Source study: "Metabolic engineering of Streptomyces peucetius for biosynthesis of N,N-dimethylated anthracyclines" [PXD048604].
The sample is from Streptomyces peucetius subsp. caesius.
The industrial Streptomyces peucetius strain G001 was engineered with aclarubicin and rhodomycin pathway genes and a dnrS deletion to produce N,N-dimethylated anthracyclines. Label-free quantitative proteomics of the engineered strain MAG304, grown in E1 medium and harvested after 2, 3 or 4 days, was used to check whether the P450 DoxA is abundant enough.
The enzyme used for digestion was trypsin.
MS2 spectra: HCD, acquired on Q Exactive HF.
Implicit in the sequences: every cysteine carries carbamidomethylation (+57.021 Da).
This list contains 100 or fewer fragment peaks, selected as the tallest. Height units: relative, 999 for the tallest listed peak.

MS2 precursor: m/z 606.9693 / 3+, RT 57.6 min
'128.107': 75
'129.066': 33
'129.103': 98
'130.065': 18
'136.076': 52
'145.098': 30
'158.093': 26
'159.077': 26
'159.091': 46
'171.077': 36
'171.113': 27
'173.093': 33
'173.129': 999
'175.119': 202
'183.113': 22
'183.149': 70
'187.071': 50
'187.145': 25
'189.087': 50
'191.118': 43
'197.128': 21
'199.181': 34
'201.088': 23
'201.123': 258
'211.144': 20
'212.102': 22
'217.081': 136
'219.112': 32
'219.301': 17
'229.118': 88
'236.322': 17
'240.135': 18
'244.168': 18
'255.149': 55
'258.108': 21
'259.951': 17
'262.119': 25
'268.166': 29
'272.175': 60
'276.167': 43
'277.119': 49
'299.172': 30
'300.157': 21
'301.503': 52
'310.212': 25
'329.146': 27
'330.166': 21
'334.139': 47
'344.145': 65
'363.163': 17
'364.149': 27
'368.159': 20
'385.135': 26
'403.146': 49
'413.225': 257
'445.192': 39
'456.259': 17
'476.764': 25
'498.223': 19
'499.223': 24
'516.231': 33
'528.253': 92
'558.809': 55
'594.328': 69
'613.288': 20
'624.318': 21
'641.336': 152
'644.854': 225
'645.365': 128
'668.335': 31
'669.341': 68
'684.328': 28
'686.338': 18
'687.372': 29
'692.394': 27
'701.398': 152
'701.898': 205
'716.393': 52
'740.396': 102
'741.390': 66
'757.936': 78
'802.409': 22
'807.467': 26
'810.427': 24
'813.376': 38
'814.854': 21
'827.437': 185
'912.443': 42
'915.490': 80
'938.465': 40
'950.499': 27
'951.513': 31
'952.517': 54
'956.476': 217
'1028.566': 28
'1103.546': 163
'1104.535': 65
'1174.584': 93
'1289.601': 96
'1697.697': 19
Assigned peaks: 175.119: y1 +R, 276.167: y2 +T, 413.225: y3 +H, 528.253: y4 +D, 641.336: y5 +L, 827.437: y7 +SV, 956.476: y8 +E, 1103.546: y9 +F, 1174.584: y10 +A, 1289.601: y11 +D, 201.123: b2 +TV, 158.093: y1-17, 938.465: y8-18, 183.113: b2-18, 173.129: a2, 159.077: internal-DA-28, 187.071: internal-DA, 189.087: internal-TD-28, 191.118: internal-AF-28, 217.081: internal-TD, 219.112: internal-AF, 229.118: internal-DI, 277.119: internal-FE, 300.157: internal-IDA, 330.166: internal-TDI, 334.139: internal-DAF, 344.145: internal-DID, 364.149: internal-FES, 445.192: internal-TDID
Peptide candidates: {"TVTDIDAFESVLDHTR": "99%"}
Modifications: none | Chemical formula: C78H123N21O29 | Monoisotopic mass: 1817.8796 Da | Mass error: +3.6 ppm | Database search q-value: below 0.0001
Looks chimeric with: VAQEQGAEVILTAFPRPTLTER (4+, m/z 607.33): 171.113: b2, 299.172: b3, 684.328: b7, 716.393: y6, 813.376: b8, 912.443: b9